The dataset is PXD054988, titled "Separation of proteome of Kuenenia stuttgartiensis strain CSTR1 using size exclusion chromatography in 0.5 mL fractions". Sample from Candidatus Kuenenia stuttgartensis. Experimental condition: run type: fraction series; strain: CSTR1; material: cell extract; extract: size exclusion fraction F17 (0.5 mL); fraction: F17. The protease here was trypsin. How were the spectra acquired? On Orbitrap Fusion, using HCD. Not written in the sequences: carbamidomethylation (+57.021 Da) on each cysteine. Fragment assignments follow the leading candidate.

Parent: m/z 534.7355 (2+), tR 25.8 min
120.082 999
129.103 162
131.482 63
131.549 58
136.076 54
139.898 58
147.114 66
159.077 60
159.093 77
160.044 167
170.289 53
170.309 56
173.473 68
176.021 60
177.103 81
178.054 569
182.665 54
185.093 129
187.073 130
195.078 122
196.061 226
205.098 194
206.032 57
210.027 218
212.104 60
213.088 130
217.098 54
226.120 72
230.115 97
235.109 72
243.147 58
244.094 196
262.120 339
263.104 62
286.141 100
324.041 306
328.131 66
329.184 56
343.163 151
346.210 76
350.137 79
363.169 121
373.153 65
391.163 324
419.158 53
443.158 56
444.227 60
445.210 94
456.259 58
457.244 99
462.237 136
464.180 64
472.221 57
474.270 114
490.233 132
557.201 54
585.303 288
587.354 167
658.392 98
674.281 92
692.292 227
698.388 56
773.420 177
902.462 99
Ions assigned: y2+ 230.115; b2+ 205.098; b3+ 262.120; b4+ 391.163; b5+ 490.233; b7+ 692.292; y2-H2O+ 212.104; y2-NH3+ 213.088; b4-H2O+ 373.153; b5-H2O+ 472.221; b7-H2O+ 674.281; a2+ 177.103; a4+ 363.169; a5+ 462.237; GGE internal 244.094; GEV internal 286.141; GGEV internal 343.163; SDF internal 350.137; SDFN internal 464.180; immonium F 120.082
Proposed peptide: FGGEVSDFNP 99%
Mass error: +0.4 ppm | Intensity explained: 43% | Backbone bonds with an ion: 6 of 9 | From protein: 3-oxoacyl-[acyl-carrier-protein] synthase 2 (fabF, Q1PYH6) | Neutral mass: 1067.456 Da | Termini: one end was not made by the enzyme